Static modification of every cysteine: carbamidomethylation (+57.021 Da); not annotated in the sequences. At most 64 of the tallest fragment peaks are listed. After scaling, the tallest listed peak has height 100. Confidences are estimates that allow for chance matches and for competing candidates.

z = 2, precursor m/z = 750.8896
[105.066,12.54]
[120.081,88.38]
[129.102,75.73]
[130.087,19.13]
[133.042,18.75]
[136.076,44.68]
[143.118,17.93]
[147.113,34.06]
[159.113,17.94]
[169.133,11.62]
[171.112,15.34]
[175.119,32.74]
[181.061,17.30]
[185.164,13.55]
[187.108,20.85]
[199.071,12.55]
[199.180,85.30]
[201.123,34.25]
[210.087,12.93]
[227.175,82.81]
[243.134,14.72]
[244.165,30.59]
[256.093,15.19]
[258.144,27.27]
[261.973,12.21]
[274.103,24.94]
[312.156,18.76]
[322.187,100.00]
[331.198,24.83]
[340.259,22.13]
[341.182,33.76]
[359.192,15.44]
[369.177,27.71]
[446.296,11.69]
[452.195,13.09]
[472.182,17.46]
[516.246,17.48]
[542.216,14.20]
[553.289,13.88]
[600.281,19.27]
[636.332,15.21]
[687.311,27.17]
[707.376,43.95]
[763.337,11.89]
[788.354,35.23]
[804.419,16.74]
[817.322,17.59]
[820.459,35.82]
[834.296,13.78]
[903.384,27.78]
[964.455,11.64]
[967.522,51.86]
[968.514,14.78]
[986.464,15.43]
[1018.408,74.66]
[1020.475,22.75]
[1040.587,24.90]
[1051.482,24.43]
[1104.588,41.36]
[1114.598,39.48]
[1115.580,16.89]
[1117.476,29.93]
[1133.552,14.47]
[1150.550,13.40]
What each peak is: 120.081 [Imm-F] | 129.102 [y1-H2O] | 130.087 [y1-NH3] | 136.076 [Imm-Y] | 147.113 [y1] | 199.071 [b2-H2O] | 244.165 [y2] | 256.093 [b3-H2O] | 258.144 [internal-SGL] | 274.103 [b3] | 331.198 [y3] | 369.177 [b4-H2O] | 516.246 [b5-H2O] | 636.332 [y6] | 707.376 [y7] | 820.459 [y8] | 967.522 [y9] | 1114.598 [y10]
Candidate: ESGLFFIAYAASPK
Est. probability: 0.99
Monoisotopic mass: 1499.7660 Da
Error: -0.9 ppm
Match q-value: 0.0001
Protein: Dyp-type peroxidase (TRIADDRAFT_20245, B3RLX2)
Neutral mass: 1499.765 Da
Order not shown by the fragments: E1-G3, Y9-A11
Apparently also in the isolation window: YKCPVDISGLVDDTSYDFR/3 at m/z 750.68, with 175.119 [y1] | 322.187 [y2] | 452.195 [b3] | 600.281 [y4] | 687.311 [y5] | 788.354 [y6] | 903.384 [y7] | 1018.408 [y8] | 1020.475 [b9] | 1117.476 [y9]

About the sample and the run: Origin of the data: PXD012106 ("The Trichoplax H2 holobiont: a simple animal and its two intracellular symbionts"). Sample: Trichoplax sp. H2. Recorded for this sample: material: whole animals. The digesting enzyme was trypsin. Spectra were acquired by HCD fragmentation; the instrument was Q Exactive.